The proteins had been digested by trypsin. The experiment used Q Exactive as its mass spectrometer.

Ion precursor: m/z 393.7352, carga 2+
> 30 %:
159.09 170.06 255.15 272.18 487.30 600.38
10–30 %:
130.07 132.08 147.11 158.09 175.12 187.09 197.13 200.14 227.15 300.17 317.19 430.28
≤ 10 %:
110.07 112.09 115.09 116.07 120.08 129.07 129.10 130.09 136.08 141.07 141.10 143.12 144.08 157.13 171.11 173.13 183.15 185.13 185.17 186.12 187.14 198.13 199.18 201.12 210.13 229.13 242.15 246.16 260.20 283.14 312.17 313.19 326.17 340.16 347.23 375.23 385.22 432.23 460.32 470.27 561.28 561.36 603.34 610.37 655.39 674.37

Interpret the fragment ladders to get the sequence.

The 2+ precursor ion, m/z 393.7352, has neutral mass 785.456 Da.

y ions read from the C-terminal end; the starting point is water plus a proton (19.018):
y1 175.12: +156.10 = R
y2 246.16: +71.04 = A
y3 317.19: +71.03 = A
y4 430.28: +113.09 = L/I
y5 487.30: +57.02 = G
y6 600.38: +113.08 = L/I
From the last y ion to the whole peptide (MH+): 186.08 = W

b ladder, read from the N-terminal end, beginning with a proton (1.007):
b2 300.17: +299.16 = tentatively L/I + W, order unknown
b4 470.27: +170.10 = tentatively A + V, or G + L/I, order unknown
The gap from the last b ion to the whole peptide (MH+, less water) is 298.18, which corresponds to a gap, left open

Assigned peptide WIGIAAR, theoretical mass 785.455 Da. The masses do not tell L from I, so that choice is not read from the ladders.

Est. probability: 0.99
Fragment matches: 112.09 is imm R-NH3, 143.12 is IG-CO internal, 157.13 is IA-CO internal, 158.09 is y1-NH3, 159.09 is imm W, 171.11 is IG internal, 175.12 is y1, 185.13 is IA internal, 229.13 is y2-NH3, 242.15 is GIA internal, 246.16 is y2, 272.18 is a2, 300.17 is b2, 313.19 is GIAA internal, 317.19 is y3, 385.22 is precursor-NH3^2, 430.28 is y4, 470.27 is b4, 487.30 is y5, 600.38 is y6